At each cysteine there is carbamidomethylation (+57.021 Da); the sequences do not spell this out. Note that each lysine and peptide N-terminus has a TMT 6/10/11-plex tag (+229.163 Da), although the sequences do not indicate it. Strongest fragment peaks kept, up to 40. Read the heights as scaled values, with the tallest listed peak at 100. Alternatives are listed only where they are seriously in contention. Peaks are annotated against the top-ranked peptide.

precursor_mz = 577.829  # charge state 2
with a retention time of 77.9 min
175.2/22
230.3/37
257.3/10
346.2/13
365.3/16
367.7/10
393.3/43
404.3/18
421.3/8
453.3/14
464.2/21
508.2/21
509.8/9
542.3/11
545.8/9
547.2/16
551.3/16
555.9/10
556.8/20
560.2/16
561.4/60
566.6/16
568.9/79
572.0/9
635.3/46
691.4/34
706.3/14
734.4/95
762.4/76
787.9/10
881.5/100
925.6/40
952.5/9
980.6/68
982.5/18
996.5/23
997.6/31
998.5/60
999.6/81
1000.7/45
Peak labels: 175.2 -> y1, 421.3 -> y3, 691.4 -> y6, 346.2 -> y6^2+, 762.4 -> y7, 393.3 -> b1, 464.2 -> b2, 635.3 -> b4, 734.4 -> b5, 881.5 -> b6, 980.6 -> b7, 404.3 -> y3-NH3, 365.3 -> a1, 952.5 -> a7, 568.9 -> prec-H2O^2+
Best match: YAGNVFVR, secure, 99%
Chemical formula: C51[13C]4H84N13[15N]O13
Calculated mass: 1153.6447 Da
Explained intensity: 52%
Bond coverage: 6 of 7
Protein's organism: Paratrimastix pyriformis

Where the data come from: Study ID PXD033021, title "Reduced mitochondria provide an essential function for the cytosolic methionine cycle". Source organism: Paratrimastix pyriformis. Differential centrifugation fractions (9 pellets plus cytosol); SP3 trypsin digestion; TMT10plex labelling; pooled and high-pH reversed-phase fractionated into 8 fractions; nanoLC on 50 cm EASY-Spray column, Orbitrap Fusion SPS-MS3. Recorded for this sample: material: cells; tmt channels: differential centrifugation subcellular fractions (LOPIT). Proteolysis was carried out with trypsin. Acquisition details: instrument Orbitrap Fusion, fragmentation CID. Fragment m/z values are accurate only to about 0.5.